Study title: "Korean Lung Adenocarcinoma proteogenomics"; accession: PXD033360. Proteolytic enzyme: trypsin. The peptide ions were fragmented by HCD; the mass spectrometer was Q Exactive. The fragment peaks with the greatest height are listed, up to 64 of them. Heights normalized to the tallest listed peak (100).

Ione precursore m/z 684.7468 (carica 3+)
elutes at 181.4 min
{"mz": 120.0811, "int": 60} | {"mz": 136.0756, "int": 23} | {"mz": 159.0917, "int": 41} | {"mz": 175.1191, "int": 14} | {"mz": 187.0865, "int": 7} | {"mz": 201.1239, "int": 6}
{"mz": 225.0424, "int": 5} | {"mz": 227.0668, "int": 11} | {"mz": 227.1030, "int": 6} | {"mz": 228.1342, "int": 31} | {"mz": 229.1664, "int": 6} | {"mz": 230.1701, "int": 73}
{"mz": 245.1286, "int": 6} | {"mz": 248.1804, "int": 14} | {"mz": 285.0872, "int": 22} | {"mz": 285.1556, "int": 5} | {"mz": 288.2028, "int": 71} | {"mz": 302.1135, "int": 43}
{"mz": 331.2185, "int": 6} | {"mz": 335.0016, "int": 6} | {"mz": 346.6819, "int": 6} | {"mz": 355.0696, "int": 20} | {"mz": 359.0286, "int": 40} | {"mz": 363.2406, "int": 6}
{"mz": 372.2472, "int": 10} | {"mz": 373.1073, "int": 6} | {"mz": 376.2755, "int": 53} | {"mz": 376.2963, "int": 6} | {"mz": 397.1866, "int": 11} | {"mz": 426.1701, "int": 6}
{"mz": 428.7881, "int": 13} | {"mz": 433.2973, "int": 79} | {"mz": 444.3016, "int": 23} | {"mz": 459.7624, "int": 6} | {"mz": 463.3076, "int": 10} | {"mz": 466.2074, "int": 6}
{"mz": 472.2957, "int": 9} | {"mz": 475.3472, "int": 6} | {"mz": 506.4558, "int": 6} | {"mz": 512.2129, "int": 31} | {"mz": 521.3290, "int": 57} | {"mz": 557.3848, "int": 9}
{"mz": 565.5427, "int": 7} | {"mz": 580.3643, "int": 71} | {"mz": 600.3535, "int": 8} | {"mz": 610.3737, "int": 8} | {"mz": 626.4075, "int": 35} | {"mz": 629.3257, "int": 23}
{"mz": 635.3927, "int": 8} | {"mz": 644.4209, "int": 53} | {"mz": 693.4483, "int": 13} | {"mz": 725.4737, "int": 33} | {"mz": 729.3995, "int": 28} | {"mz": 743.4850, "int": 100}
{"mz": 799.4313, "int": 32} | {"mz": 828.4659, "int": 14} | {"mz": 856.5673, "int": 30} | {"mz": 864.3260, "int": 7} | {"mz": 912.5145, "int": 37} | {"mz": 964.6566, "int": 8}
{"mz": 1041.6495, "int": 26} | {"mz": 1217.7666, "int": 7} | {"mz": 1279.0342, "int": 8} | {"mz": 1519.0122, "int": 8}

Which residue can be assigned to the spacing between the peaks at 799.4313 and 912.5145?
Delta = 113.0832; match: leucine or isoleucine (L/I) (residue mass 113.0841).

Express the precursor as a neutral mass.
From (m/z − 1.00728) × 3 we get 2051.219 Da.

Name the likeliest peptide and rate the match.
[TMT6plex]-TLLSVINAVILGPEDLR
Estimated probability: 99%

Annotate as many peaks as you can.
y1 (175.12), tag ion (230.17), internal NAV (285.16), y2 (288.20), b1 (331.22), b2 (444.30), b3 (557.38), b4-H2O (626.41), y5 (629.33), b4 (644.42), b5-H2O (725.47), b5 (743.49), y7 (799.43), b6 (856.57), y8 (912.51), b8 (1041.65)

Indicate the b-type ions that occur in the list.
b1, b2, b3, b4, b5, b6 and b8.

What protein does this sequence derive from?
Inverted formin-2 (INF2, Q27J81), residues 196 to 212.

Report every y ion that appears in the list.
y1, y2, y5, y7 and y8.

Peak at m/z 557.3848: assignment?
Identity of m/z 557.3848: b3 - the first 3 residues (TLL), charge 1+.